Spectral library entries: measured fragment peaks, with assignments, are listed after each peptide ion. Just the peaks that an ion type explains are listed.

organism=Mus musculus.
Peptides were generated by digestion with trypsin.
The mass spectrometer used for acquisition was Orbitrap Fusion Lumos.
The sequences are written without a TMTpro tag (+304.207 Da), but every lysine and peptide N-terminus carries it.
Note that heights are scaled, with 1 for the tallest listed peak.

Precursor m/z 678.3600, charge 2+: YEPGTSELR
112.0870(0.05) (imm R-NH3);136.0755(0.04) (imm Y);158.0921(0.10) (y1-NH3+);
175.1187(0.55) (y1+);217.0818(0.04) (SE internal);271.1757(0.09) (y2-NH3+);
288.2025(0.62) (y2+);305.2139(0.18) (tag ion);417.2447(0.03) (y3+);
440.2816(0.10) (a1+);468.2762(0.25) (b1+);472.2028(0.08) (PGTSE internal);
504.2773(0.04) (y4+);569.3235(0.09) (a2+);597.3183(0.48) (b2+);
741.3863(0.05) (y7-H2O+);742.3700(0.17) (y7-NH3+);751.3925(0.10) (b4+);
759.3969(1.00) (y7+);852.4371(0.07) (b5+);888.4363(0.11) (y8+);
921.4583(0.04) (b6-H2O+);939.4670(0.06) (b6+);1040.5155(0.03) (a7+);
1068.5110(0.18) (b7+)
P(correct): 0.99